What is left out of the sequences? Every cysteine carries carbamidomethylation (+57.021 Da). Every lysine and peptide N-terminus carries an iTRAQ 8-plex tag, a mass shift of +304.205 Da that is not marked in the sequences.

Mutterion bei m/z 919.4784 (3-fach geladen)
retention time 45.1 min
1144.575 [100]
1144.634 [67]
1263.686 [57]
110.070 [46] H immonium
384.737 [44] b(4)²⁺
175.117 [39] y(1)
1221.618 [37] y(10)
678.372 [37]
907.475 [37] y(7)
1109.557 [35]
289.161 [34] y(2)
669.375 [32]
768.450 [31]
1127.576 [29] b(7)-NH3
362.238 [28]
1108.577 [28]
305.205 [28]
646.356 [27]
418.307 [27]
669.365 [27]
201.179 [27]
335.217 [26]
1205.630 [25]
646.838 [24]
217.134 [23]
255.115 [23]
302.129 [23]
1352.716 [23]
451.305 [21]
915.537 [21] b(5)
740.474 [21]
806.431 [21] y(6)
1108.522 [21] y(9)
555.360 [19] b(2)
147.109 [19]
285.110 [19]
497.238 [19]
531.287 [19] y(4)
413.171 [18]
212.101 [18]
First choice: LHNVFNDFLMLSNTQFIENR
Probability: 99%
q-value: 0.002; Protein match: FAM21/CAPZIP domain-containing protein (LOC101096765, A0ABI7WTT3); Residues whose order the peaks leave open: L1-H2, N3-V4, N6-M10, S12-N13, Q15-F16, I17-E18

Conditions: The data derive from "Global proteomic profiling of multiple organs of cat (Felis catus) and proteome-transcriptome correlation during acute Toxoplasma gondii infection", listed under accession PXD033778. Sample organism: Felis catus. The sample: time: 7 days post-infection. The protease here was trypsin. Measured on TripleTOF 5600.